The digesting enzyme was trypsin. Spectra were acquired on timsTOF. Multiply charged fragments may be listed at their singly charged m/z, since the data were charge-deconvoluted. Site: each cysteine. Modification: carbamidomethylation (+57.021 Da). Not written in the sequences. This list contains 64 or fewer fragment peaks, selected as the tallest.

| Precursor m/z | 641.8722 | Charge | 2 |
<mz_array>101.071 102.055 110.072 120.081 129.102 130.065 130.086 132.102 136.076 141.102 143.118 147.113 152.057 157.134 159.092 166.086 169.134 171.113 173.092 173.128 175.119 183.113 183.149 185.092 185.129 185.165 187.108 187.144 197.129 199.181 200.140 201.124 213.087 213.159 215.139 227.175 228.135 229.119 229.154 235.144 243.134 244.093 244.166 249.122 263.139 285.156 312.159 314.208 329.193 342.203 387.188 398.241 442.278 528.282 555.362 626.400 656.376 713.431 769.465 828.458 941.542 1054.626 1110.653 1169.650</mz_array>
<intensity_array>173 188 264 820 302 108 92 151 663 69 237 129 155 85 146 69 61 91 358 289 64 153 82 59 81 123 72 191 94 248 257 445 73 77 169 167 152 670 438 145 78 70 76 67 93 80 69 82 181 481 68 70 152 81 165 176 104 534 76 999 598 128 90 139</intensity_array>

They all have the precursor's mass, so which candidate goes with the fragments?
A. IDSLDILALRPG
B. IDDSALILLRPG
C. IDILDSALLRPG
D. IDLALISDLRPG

Chosen: C (IDILDSALLRPG). b and y ions matched to peaks: 8 for A, 8 for B, 13 for C and 9 for D.

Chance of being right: 99%
Labelled peaks: AL-CO internal (157.134), y2 (173.092), AL internal (185.129), IL-CO internal (199.181), a2 (201.124), IL internal (227.175), b2 (229.119), a3 (314.208), y3 (329.193), b3 (342.203), LDSA internal (387.188), y4 (442.278), y5 (555.362), y6 (626.400), y7 (713.431), y8 (828.458), y9 (941.542), y10 (1054.626), b10 (1110.653), y11 (1169.650)